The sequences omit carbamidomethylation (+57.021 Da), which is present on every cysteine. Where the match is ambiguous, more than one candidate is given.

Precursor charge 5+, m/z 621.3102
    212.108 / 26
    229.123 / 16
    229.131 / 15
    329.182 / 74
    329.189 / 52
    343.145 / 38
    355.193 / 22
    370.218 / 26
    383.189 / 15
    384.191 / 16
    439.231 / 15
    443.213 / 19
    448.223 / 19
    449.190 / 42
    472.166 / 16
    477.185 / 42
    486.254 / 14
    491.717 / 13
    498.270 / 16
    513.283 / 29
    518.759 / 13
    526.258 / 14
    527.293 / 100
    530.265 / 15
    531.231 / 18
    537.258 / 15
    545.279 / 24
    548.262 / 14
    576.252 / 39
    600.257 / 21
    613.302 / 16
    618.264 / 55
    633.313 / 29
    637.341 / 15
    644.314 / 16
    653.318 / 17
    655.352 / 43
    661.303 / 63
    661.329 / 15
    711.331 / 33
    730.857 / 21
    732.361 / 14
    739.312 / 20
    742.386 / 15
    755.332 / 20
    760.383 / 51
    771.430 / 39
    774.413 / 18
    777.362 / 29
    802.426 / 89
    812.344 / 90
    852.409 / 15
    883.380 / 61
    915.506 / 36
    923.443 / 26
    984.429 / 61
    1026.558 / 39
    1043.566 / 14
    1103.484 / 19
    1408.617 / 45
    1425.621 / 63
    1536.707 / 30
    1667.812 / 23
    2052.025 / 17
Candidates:
1) ALSDHHVYLEGTLLKPNMVTAGHSCSHK: probable
Modifications: only the fixed ones; Monoisotopic mass: 3101.5175 Da; Mass error: -0.9 ppm; Intensity explained: 42%; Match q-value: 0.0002; Observed mass: 3101.515 Da; Order taken from the database: A1-H6, E10-L14, P16-V19, C25-K28
Peak annotations: y4 531.231; y5 618.264; y6 755.332; y7 812.344; y8 883.380; y9 984.429; y13 1425.621; y14²⁺ 777.362; b6 661.303; b7 760.383; b8 923.443; b9²⁺ 518.759; y5-H2O 600.257; y13-NH3 1408.617; y14-NH3 1536.707; b12-H2O²⁺ 653.318; internal-VTAG 329.182; internal-SDHH 477.185; internal-HVYL 513.283; internal-HHVY 537.258

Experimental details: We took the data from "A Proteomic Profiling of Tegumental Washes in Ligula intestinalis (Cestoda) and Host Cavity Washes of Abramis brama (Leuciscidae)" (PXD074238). The sample: extract: PBS wash with protease inhibitors. Digestion: trypsin. What were the spectra measured on? timsTOF Pro.